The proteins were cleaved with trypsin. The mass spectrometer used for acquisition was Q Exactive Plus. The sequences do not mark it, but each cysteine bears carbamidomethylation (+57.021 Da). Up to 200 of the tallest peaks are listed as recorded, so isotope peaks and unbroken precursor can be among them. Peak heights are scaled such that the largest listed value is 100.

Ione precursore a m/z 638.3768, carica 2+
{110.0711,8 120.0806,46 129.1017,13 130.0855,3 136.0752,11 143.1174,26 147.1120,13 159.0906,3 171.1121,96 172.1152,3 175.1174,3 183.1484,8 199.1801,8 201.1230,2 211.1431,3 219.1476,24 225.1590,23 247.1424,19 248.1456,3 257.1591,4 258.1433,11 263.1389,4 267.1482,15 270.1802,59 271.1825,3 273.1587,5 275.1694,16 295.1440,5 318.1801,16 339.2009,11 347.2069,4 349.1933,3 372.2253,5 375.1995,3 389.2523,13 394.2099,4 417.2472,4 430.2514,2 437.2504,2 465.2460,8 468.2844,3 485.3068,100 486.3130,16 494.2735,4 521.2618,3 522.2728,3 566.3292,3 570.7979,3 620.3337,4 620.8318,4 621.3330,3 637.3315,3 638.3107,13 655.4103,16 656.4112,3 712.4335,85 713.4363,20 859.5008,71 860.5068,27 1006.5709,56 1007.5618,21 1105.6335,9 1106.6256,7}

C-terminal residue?
K = lysine.

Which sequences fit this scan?
VAVFFGGLPIQK
How sure: 99%

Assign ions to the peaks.
immonium F 120.0806, y1-H2O 129.1017, y1-NH3 130.0855, a2 143.1174, y1 147.1120, b2 171.1121, b2+i 172.1152, int(LP-CO) 183.1484, int(LP) 211.1431, int(VF-CO) 219.1476, int(VF) 247.1424, int(VF)+i 248.1456, y2-H2O 257.1591, y2-NH3 258.1433, int(FF-CO) 267.1482, b3 270.1802, b3+i 271.1825, y2 275.1694, int(FF) 295.1440, int(AVF) 318.1801, int(PIQ) 339.2009, int(FGGL) 375.1995, a4 389.2523, int(VFF) 394.2099, b4 417.2472, y8^2 430.2514, int(AVFF) 465.2460, y4-NH3 468.2844, y4 485.3068, y4+i 486.3130, y6 655.4103, y6+i 656.4112, y7 712.4335, y7+i 713.4363, y8 859.5008, y8+i 860.5068, y9 1006.5709, y10 1105.6335

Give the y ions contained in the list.
y1, y2, y4, y6, y7, y8, y9 and y10.

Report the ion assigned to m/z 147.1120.
The ion observed at m/z 147.1120 is y1. It represents the last residue (K), charge 1+.

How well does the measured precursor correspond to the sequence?
Taking 638.3766 as the calculated m/z, the error equals +0.3 ppm.

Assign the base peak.
m/z 485.3068 represents y4, namely the last 4 residues (PIQK), charge 1+.